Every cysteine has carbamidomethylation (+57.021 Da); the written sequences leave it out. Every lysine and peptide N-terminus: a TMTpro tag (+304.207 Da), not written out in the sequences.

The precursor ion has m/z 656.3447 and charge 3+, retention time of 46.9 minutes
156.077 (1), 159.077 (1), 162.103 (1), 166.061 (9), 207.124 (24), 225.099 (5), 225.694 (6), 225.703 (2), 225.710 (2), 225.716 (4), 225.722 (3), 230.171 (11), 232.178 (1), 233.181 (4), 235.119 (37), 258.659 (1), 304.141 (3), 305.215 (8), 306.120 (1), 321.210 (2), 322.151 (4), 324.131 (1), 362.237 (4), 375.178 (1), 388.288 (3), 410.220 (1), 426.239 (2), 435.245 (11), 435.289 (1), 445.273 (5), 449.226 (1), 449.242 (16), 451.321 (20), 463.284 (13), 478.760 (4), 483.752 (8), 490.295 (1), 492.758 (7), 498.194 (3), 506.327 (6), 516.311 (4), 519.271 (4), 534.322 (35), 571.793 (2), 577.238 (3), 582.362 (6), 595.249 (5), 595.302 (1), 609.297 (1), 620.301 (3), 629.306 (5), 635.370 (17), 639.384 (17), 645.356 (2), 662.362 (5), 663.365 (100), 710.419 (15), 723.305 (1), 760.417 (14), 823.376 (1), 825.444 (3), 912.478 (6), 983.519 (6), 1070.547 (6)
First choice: GTAEPHSASDAGMK - 99%
Modifications: only the fixed ones
Calculated monoisotopic mass: 1966.0075 Da
Precursor mass error: +2.4 ppm
Bonds covered: 13 of 13
Peak assignments: 451.321: y1 | 582.362: y2 | 639.384: y3 | 710.419: y4 | 825.444: y5 | 912.478: y6 | 983.519: y7 | 1070.547: y8 | 362.237: b1 | 463.284: b2 | 534.322: b3 | 663.365: b4 | 760.417: b5 | 449.242: b6++ | 492.758: b7++ | 571.793: b9++ | 629.306: b10++ | 595.302: y9-H2O++ | 445.273: b2-H2O | 516.311: b3-H2O | 645.356: b4-H2O | 483.752: b7-H2O++ | 519.271: b8-H2O++ | 620.301: b10-H2O++ | 435.289: a2 | 506.327: a3 | 635.370: a4 | 159.077: int. SA | 207.124: int. PH-CO | 225.099: int. HS | 235.119: int. PH | 304.141: int. PHS-H2O | 322.151: int. PHS | 595.249: int. PHSASD | 305.215: tag ion

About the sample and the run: Sampled organism(s): Rattus norvegicus. Sample details: material: whole brain. The proteins had been digested by trypsin. Instrument used: Orbitrap Fusion. Fragmentation used: HCD.